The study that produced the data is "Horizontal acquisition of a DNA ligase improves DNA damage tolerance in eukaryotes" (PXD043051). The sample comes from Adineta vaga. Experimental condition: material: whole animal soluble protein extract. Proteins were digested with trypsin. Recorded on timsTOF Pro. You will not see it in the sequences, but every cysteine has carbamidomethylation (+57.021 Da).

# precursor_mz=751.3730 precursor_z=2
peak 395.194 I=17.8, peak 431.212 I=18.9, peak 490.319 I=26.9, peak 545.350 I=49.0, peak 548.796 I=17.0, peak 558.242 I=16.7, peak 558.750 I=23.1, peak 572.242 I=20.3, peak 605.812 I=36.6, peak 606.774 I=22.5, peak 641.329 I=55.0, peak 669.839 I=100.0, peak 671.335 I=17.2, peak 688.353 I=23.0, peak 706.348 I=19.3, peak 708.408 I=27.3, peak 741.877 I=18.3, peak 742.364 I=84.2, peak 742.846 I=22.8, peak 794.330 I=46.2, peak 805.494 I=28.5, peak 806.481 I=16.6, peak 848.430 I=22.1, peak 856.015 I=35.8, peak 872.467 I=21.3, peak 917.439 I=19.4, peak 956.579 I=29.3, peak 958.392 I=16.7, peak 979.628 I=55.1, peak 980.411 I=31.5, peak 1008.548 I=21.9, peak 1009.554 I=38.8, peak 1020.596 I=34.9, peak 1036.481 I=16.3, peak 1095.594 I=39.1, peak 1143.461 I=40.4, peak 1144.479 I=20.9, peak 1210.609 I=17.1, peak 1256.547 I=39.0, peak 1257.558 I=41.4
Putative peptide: YGADSGKDYWLVK (99%)
Modifications: none
Chemical formula: C70H100N16O21
Precursor mass error: +4.4 ppm
Matched intensity: 51%
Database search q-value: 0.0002
Observed mass: 1500.731 Da
Termini: one end was not made by the enzyme
Identified fragments: {"y4": 545.350, "y5": 708.408, "y8": 1008.548, "y9": 1095.594, "y10": 1210.609, "y10++": 605.812, "y11++": 641.329, "y12++": 669.839, "b8": 794.330, "b10": 1143.461, "b10++": 572.242, "b11": 1256.547, "precursor-H2O++": 742.364, "precursor-NH3++": 742.846, "b11 13C": 1257.558}